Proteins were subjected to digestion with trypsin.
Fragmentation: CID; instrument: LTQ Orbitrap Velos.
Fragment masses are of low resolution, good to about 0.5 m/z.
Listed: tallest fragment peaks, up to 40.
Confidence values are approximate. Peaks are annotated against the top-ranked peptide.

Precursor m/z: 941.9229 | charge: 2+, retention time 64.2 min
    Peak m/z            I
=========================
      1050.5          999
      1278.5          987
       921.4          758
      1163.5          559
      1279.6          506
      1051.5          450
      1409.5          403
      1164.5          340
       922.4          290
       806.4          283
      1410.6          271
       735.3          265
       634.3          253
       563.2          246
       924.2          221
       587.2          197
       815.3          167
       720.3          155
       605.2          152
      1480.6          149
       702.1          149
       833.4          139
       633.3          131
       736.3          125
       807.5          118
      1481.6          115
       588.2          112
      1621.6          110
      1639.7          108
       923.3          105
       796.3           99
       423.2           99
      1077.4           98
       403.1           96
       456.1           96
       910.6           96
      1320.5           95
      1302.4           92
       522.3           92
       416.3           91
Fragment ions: 416.3 is y4, 563.2 is y5 +F, 634.3 is y6 +A, 735.3 is y7 +T, 806.4 is y8 +A, 921.4 is y9 +D, 1050.5 is y10 +E, 1163.5 is y11 +L, 1278.5 is y12 +D, 1409.5 is y13 +M, 1480.6 is y14 +A, 403.1 is b4, 605.2 is b6 +AM, 720.3 is b7 +D, 833.4 is b8 +L, 1077.4 is b10 +ED, 1320.5 is b13 +ATA, 1639.7 is b16 +FTA, 456.1 is b5-H2O, 587.2 is b6-H2O, 702.1 is b7-H2O, 815.3 is b8-H2O, 1302.4 is b13-H2O, 1621.6 is b16-H2O, 736.3 is y7 iso1, 807.5 is y8 iso1, 922.4 is y9 iso1, 1051.5 is y10 iso1, 1164.5 is y11 iso1, 1279.6 is y12 iso1, 1410.6 is y13 iso1, 1481.6 is y14 iso1
Candidates:
  TEGDAMDLEDATAFTAPK - 0.99
Calculated monoisotopic mass: 1881.8302 Da
Share of listed intensity explained: 90%
Precursor neutral mass: 1881.831 Da